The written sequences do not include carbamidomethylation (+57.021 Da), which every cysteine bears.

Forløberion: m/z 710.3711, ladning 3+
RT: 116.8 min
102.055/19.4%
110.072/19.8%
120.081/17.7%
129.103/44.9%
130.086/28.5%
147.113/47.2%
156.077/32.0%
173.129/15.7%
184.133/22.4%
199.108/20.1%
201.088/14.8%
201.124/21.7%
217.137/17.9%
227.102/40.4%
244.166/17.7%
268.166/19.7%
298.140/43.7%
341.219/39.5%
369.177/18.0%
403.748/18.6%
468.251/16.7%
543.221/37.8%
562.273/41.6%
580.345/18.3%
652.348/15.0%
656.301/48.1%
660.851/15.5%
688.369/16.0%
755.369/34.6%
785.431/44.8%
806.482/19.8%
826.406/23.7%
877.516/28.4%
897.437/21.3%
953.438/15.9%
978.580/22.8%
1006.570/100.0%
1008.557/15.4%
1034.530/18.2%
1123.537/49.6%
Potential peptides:
- VPRLPATAAEPEAAVISNGEH - very likely
Modifications: none
Molecular formula: C92H149N27O31
Precursor error: +0.1 ppm
Share of listed intensity explained: 64%
Cleavages seen: 8 of 20
Source protein: Hydroxymethylglutaryl-CoA synthase, cytoplasmic (HMGCS1, Q01581)
Protein's organism: Homo sapiens
Measured neutral mass: 2128.091 Da
Explained peaks:
m/z 156.077: y1
m/z 543.221: y5
m/z 656.301: y6
m/z 755.369: y7
m/z 826.406: y8
m/z 897.437: y9
m/z 1123.537: y11
m/z 562.273: y11²⁺
m/z 806.482: b8
m/z 403.748: b8²⁺
m/z 1006.570: b10
m/z 652.348: b13²⁺
m/z 785.431: b16-NH3²⁺
m/z 978.580: a10
m/z 173.129: int(IS-CO)
m/z 199.108: int(EP-CO)
m/z 201.088: int(AE)
m/z 201.124: int(IS)
m/z 227.102: int(EP)
m/z 298.140: int(AEP)
m/z 369.177: int(AAEP)
m/z 102.055: E immonium
m/z 110.072: H immonium

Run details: The sample originates from Homo sapiens. Fragmentation = HCD.